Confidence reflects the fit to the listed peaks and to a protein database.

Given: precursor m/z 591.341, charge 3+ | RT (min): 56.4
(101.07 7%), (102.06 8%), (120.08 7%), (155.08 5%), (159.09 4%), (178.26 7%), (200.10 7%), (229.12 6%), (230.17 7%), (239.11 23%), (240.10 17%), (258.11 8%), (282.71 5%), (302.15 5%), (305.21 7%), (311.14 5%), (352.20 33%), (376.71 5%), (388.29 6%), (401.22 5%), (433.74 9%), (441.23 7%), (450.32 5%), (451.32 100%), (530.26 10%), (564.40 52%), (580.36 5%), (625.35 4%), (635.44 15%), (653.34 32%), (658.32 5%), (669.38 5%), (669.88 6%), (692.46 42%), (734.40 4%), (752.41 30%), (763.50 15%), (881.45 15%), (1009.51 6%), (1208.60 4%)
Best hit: [TMTpro]-GGADLYQAQLK[TMTpro]
Conf.: fair, 65%
Runners-up: anything else (speculative, 35%)
Observed mass: 1771.001 Da
Fragment matches: 101.07 -> imm Q | 200.10 -> int(QA) | 229.12 -> int(DL) | 282.71 -> y2++ | 305.21 -> intact tag | 451.32 -> y1 | 564.40 -> y2 | 692.46 -> y3 | 763.50 -> y4

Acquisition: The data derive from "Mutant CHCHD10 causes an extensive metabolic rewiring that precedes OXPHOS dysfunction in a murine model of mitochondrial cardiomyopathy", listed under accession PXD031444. In terms of species, the sample is from Mus musculus. The sample: material: heart. The digestion used trypsin. MS instrument: Orbitrap Fusion Lumos | fragmentation: HCD.